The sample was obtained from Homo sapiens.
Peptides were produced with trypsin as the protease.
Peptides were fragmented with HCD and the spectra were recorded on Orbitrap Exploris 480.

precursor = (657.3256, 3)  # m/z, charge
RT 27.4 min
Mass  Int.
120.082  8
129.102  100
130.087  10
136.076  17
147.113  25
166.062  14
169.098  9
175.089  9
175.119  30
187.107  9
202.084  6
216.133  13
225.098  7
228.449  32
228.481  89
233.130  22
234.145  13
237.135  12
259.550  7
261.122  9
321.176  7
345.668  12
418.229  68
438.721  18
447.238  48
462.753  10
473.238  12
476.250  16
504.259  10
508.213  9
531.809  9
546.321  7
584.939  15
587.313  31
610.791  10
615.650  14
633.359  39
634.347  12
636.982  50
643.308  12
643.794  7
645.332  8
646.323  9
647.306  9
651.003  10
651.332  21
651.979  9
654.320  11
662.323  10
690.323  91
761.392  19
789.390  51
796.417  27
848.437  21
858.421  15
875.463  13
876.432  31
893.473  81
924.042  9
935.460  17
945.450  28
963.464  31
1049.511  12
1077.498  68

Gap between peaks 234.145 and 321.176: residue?
The spacing of 87.031 matches serine (S), whose residue mass is 87.032.

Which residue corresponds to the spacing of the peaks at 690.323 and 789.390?
Taking the difference yields 99.067, in agreement with valine (V), residue mass 99.068.

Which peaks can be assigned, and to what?
mz,ion
129.102,y1-H2O
690.323,b6
893.473,y8
418.229,y4
1077.498,b10
789.390,b7
447.238,y8^2+
633.359,y6
587.313,b5
963.464,b9
876.432,b8
945.450,b9-H2O
796.417,y7
147.113,y1
233.130,int PY-CO
651.332,parent-H2O^3+
761.392,a7
438.721,b8^2+
935.460,a9
136.076,Y immonium
476.250,int PYSK
858.421,b8-H2O
216.133,y2-H2O
234.145,y2
875.463,y8-H2O
345.668,b6^2+
504.259,y9^2+
130.087,y1-NH3
169.098,int VS-H2O
187.107,int VS
261.122,int PY
321.176,y3
546.321,y5
202.084,int SN

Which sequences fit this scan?
RLTSECVSSNPYSKPSSK
Estimated probability: 0.99